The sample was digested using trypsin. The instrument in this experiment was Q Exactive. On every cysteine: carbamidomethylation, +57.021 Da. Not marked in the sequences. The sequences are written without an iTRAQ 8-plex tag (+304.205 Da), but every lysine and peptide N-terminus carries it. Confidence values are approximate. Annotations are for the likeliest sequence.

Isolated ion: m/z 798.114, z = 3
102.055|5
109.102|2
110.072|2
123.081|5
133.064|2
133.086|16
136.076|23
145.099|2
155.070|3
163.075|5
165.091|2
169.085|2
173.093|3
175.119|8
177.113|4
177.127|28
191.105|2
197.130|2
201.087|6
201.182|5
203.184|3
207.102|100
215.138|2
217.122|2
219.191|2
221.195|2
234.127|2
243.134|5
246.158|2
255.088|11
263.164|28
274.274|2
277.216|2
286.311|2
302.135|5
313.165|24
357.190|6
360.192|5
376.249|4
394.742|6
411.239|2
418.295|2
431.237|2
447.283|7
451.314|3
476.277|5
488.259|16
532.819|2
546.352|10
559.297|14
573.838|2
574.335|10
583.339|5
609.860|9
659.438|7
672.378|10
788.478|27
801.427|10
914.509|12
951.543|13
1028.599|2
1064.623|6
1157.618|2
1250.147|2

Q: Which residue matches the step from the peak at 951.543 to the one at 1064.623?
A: The observed gap, 113.080, agrees with the residue mass of leucine or isoleucine (L/I), 113.084.

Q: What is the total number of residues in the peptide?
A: The peptide is 20 residues long.

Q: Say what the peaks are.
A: 102.055: E immonium; 136.076: Y immonium; 175.119: y1; 246.158: y2; 302.135: TAE internal; 376.249: b1; 431.237: y4; 447.283: b2; 488.259: y5; 546.352: b3; 559.297: y6; 659.438: b4; 672.378: y7; 788.478: b5; 801.427: y8; 914.509: y9; 951.543: b6; 1064.623: b7

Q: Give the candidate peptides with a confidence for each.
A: AAVLEYLTAEILELAGNAAR, secure

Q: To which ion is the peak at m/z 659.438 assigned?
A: Peak at m/z 659.438, assigned b4: the first 4 residues (AAVL), charge 1+.